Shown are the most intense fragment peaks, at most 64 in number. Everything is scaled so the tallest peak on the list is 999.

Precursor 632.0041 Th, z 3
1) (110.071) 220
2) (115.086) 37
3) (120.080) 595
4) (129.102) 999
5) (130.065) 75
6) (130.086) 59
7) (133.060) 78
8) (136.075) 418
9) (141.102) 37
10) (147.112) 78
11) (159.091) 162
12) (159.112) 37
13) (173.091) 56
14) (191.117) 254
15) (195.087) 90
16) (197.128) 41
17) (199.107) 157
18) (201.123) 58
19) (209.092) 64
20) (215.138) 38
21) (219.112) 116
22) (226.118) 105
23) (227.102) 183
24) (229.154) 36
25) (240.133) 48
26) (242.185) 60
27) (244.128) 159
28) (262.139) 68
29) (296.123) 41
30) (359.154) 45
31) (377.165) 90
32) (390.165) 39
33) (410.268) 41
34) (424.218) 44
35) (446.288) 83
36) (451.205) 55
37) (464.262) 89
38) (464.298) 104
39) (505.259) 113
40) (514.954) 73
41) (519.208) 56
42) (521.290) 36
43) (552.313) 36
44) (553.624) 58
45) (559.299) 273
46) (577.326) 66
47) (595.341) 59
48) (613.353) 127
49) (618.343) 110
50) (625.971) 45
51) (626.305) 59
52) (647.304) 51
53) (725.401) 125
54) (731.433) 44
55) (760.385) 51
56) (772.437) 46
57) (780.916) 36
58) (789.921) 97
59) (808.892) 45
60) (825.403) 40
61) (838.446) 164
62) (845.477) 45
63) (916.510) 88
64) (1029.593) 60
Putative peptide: FAPEYEKIANILKDKD
Probability correct: 0.99
Formula: C87H136N20O27; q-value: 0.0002; From protein: Protein disulfide-isomerase A4 (PDIA4, P13667); Species: Homo sapiens; Precursor neutral mass: 1892.990 Da; Residues whose order the peaks leave open: F1-A2, Y5-K7, K15-D16
Peak assignments:
120.080: F immonium
136.075: Y immonium
191.117: a2
219.112: b2
244.128: y2-H2O
262.139: y2
359.154: y3-H2O
377.165: y3
390.165: int(PEY)
505.259: y4
519.208: int(PEYE)
559.299: y14 3+
618.343: y5
647.304: int(PEYEK)
725.401: y12 2+
731.433: y6
760.385: int(PEYEKI)
780.916: y13-H2O 2+
789.921: y13 2+
838.446: y14 2+
845.477: y7
916.510: y8
1029.593: y9

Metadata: This one is from Homo sapiens. Sample details: material: tumor tissue; clinical group: clear cell renal cell carcinoma; extract: HLA class II peptides (Tü39 and L243 immunoprecipitation). The peptides were analyzed without enzymatic digestion. The measurements used LTQ Orbitrap as the mass spectrometer and HCD for fragmentation.